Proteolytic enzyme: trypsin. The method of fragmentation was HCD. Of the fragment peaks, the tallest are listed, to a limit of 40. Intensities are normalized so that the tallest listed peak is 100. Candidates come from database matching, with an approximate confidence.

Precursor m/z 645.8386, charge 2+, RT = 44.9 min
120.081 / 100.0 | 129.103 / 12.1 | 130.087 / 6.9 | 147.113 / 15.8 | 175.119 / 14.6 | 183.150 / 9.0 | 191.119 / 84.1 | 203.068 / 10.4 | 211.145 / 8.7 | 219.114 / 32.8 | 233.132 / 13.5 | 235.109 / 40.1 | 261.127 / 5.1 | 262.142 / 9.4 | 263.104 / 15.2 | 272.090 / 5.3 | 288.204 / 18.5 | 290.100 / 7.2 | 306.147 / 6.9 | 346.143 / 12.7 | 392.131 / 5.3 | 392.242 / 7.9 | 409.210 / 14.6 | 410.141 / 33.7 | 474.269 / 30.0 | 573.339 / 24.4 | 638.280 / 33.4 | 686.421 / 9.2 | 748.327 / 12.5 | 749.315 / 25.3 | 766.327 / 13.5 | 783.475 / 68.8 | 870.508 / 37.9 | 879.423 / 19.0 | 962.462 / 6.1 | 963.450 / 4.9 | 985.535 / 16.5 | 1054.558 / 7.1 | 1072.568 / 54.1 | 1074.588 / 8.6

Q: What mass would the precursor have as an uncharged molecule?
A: The neutral mass is 1289.663 Da, from (m/z − 1.00728) × 2.

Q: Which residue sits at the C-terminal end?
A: R = arginine.

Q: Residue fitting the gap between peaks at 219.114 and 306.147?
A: The difference is 87.033, which corresponds to serine (S), residue mass 87.032.

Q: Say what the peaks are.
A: 175.119 is y(1) +R, 288.204 is y(2) +I, 474.269 is y(4) +GE, 573.339 is y(5) +V, 686.421 is y(6) +I, 783.475 is y(7) +P, 392.242 is y(7)++, 870.508 is y(8) +S, 985.535 is y(9) +D, 1072.568 is y(10) +S, 219.114 is b(2) +AF, 306.147 is b(3) +S, 1054.558 is y(10)-H2O, 191.119 is a(2), 183.150 is int PI-CO, 203.068 is int SD, 211.145 is int PI, 235.109 is int FS, 272.090 is int SDS-H2O, 290.100 is int SDS, 120.081 is immonium F

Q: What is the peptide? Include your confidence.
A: {"AFSDSPIVGEIR": 0.99}
Likely interfering peptide: DFM(ox)IQGGDFDK (2+, m/z 644.78): 147.113 is y(1), 262.142 is y(2), 263.104 is b(2), 409.210 is y(3), 410.141 is b(3), 638.280 is y(6), 879.423 is y(8)